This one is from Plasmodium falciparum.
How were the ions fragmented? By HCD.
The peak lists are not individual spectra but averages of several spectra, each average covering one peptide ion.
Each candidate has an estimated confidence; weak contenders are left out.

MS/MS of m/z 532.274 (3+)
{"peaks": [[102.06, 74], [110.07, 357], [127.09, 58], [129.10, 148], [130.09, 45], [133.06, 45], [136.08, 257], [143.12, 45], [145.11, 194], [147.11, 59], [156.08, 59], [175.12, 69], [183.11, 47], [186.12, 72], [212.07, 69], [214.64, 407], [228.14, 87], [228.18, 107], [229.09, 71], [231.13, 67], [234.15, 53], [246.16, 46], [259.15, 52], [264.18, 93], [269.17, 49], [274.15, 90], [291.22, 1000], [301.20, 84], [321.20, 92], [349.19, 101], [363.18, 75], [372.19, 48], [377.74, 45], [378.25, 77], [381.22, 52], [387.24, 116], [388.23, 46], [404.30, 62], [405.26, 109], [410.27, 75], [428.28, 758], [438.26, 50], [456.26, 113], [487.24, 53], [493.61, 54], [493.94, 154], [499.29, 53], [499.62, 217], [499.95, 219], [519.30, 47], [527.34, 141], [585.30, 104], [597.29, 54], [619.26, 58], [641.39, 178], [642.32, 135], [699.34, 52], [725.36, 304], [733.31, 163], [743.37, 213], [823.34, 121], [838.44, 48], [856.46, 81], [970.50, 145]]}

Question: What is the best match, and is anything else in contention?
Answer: [iTRAQ4plex]-ELS[Phospho]EGTLNVHK[iTRAQ4plex] - 0.98

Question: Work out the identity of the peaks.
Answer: y1 291.22, y2 428.28, y2^2+ 214.64, imm(H) 110.07, p-98^3+ isotope 499.95, p-98^3+ 499.62, b6-98 743.37, cleaved tag 145.11, y4 641.39, b8-98 970.50, y3 527.34, b5-98 642.32, b6-18 823.34, b2 387.24, b3-98 456.26, b4-98 585.30, y3^2+ 264.18, y4^2+ 321.20, b1 274.15, internal-LN 228.14, b7-98 856.46, y2-18 410.27, imm(E) 102.06, a1 246.16, b2 isotope 388.23, y5^2+ 377.74

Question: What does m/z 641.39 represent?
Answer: It is y4 at m/z 641.39: the last 4 residues (NVHK), charge 1+.

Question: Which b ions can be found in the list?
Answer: b1 and b2.